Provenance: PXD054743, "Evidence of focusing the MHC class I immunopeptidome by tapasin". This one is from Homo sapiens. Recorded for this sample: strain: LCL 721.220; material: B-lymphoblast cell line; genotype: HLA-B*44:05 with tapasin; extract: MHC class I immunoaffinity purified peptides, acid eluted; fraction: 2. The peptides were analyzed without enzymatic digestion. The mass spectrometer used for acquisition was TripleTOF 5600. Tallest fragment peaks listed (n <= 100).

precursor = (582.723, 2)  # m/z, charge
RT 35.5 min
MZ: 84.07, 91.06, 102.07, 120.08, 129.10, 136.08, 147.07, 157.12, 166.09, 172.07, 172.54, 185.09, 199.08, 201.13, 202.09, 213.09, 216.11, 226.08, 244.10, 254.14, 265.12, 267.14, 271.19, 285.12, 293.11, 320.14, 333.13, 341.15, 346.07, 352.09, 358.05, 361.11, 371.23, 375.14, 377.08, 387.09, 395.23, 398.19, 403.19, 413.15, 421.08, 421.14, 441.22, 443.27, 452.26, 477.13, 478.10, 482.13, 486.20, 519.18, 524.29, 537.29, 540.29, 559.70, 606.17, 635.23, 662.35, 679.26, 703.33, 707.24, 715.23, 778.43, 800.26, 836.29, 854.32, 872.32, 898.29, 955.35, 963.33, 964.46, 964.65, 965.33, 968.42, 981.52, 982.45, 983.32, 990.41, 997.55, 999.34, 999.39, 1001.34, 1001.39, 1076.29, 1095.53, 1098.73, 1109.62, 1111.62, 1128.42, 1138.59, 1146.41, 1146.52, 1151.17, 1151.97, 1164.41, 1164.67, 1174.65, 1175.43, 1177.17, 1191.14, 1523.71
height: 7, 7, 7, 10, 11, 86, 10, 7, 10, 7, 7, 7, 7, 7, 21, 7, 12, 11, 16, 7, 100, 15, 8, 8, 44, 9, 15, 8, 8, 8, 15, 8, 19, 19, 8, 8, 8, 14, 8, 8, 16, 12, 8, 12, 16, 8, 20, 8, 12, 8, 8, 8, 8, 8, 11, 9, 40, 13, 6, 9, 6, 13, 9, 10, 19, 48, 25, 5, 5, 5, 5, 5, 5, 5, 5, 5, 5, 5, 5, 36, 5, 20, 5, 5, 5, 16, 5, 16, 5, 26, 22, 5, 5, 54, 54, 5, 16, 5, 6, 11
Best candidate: YECDLCGNTF - 0.55
Identified fragments: {"265.12": "a2", "872.32": "y8", "293.11": "b2", "898.29": "b8", "854.32": "y8-H2O", "267.14": "y2", "120.08": "F immonium", "999.34": "b9"}